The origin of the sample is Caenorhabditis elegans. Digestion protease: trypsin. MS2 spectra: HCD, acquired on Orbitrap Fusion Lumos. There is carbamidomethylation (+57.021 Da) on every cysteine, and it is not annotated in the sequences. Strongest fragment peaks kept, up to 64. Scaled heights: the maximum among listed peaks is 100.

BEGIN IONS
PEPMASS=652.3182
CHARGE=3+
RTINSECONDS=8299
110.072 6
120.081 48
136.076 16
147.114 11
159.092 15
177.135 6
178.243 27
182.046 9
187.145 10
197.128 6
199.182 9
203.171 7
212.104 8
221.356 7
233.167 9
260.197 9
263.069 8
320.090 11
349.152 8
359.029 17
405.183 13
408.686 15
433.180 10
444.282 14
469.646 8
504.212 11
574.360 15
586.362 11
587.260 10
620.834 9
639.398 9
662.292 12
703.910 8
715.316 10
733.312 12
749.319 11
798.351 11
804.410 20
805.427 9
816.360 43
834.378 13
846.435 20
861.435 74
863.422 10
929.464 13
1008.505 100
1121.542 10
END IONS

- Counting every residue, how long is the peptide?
  Peptide length = 19 residues.

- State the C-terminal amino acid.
  Lysine, symbol K.

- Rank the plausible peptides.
  DM[Oxidation]GIATGATIFGDDSNLIK
Posterior probability: 0.99
Not ruled out: none close

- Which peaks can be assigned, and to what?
  y1 +K at 147.114, y2 +I at 260.197, y3 2+ +L at 187.145, y5 +SN at 574.360, y7 +DD at 804.410, y8 +G at 861.435, y9 +F at 1008.505, b2 +DM[Oxidation] at 263.069, b3 +G at 320.090, b4 +I at 433.180, b5 +A at 504.212, b7 +TG at 662.292, b8 +A at 733.312, b9 +T at 834.378, b6-H2O at 587.260, b8-H2O at 715.316, b9-H2O at 816.360, a4 at 405.183, imm. F at 120.081

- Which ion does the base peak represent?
  m/z 1008.505 represents y9, namely the last 9 residues (FGDDSNLIK), charge 1+.

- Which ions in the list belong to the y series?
  y1, y2, y3, y5, y7, y8 and y9.